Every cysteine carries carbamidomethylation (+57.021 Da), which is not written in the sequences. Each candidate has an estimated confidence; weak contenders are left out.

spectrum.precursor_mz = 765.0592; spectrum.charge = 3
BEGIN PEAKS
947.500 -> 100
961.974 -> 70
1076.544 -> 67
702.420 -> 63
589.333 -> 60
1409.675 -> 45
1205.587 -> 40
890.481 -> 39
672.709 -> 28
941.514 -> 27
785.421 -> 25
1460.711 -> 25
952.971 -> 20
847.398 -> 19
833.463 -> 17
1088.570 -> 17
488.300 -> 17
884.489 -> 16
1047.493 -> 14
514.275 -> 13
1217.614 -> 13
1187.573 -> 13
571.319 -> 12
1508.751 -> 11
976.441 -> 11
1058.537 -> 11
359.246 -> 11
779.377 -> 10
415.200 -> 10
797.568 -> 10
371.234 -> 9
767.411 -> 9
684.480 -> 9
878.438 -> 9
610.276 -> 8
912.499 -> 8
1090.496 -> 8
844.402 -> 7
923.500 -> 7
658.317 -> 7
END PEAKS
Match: LIGSPPGYVGFEEGGMLTEAIR
Probability: 0.99
Molecular formula: C103H161N25O32S; Monoisotopic mass: 2292.1460 Da; Precursor mass error: +4.2 ppm; Bond coverage: 12 of 21; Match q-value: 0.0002; Precursor neutral mass: 2292.156 Da
Assignments:
BEGIN PEAKS
947.500 -> 100 y9
961.974 -> 70 y18²⁺
1076.544 -> 67 y10
702.420 -> 63 y6
589.333 -> 60 y5
1409.675 -> 45 y13
1205.587 -> 40 y11
890.481 -> 39 y8
672.709 -> 28 none
941.514 -> 27 b10
785.421 -> 25 b8
1460.711 -> 25 b15
952.971 -> 20 y18-H2O²⁺
847.398 -> 19 none
833.463 -> 17 y7
1088.570 -> 17 b11
488.300 -> 17 none
884.489 -> 16 b9
1047.493 -> 14 none
514.275 -> 13 none
1217.614 -> 13 b12
1187.573 -> 13 y11-H2O
571.319 -> 12 y5-H2O
1508.751 -> 11 y14
976.441 -> 11 none
1058.537 -> 11 y10-H2O
359.246 -> 11 y3
779.377 -> 10 none
415.200 -> 10 PPGY internal
797.568 -> 10 none
371.234 -> 9 b4
767.411 -> 9 b8-H2O
684.480 -> 9 none
878.438 -> 9 none
610.276 -> 8 none
912.499 -> 8 none
1090.496 -> 8 none
844.402 -> 7 none
923.500 -> 7 b10-H2O
658.317 -> 7 none
END PEAKS

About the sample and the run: The analysed material came from Arabidopsis thaliana. Experimental condition: material: rosette leaf, StrepTactin affinity eluate. Digestion protease: trypsin. MS used: Q Exactive.